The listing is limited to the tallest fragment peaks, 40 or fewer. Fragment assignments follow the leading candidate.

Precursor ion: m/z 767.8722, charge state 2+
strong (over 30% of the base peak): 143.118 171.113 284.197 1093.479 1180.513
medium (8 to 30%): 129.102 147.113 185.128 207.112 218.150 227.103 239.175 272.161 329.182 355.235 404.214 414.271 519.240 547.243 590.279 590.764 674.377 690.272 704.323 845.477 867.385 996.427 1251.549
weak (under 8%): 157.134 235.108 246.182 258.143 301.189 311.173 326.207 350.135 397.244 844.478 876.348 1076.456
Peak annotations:
129.102,y1-18
143.118,a2
147.113,y1
157.134,internal LA-28
171.113,b2
185.128,internal LA
218.150,y2
227.103,internal PE
272.161,internal LAS
284.197,b3
329.182,y3-18
355.235,b4
404.214,y4
519.240,y5
547.243,y10(2+)
590.279,y6
590.764,y11(2+)
690.272,internal PEYNAD
704.323,y7
867.385,y8
996.427,y9
1076.456,y10-17
1093.479,y10
1180.513,y11
1251.549,y12
Sequence: GILASPEYNADGEAK
Estimated probability: 0.99
Elemental formula: C66H103N17O25
Precursor error: -0.8 ppm
Intensity explained: 83%
Bonds covered: 12 of 14
Stretches of unproven order: G1-I2, G12-E13

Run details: Enzyme: trypsin. The data come from Q Exactive HF.